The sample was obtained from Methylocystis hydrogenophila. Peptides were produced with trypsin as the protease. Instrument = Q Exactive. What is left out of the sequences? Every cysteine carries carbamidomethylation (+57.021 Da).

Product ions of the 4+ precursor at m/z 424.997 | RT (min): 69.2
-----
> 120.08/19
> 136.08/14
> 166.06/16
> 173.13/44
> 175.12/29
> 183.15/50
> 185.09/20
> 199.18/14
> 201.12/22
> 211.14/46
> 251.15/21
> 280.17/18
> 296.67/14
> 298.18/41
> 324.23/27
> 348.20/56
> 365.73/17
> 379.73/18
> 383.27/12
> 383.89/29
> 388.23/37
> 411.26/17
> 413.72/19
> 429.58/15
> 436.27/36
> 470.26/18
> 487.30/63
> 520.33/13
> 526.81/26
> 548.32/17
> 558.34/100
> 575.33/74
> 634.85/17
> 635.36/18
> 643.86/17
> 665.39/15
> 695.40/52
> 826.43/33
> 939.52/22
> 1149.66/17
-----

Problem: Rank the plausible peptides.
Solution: PSIIHPLLMHAVNVR
Certainty: very high, 99%

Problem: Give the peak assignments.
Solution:
mz,ion
558.34,y5
575.33,y10(2+)
487.30,y4
348.20,y6(2+)
695.40,y6
183.15,internal PL-CO
211.14,internal PL
173.13,internal SI-CO
298.18,b3
388.23,y3
436.27,b8(2+)
826.43,y7
175.12,y1
383.89,y10(3+)
324.23,internal PLL
526.81,y9(2+)
939.52,y8
201.12,internal SI
251.15,internal IH
185.09,b2
413.72,y7(2+)
470.26,y8(2+)
280.17,b3-H2O
379.73,b7(2+)
1149.66,y10
548.32,b5
643.86,y11(2+)
411.26,b4
429.58,y11(3+)
520.33,a5
383.27,a4

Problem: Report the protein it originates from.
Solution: NAD kinase (nadK, A0ABX6EKG6, Methylocystis rosea), residues 102 to 116.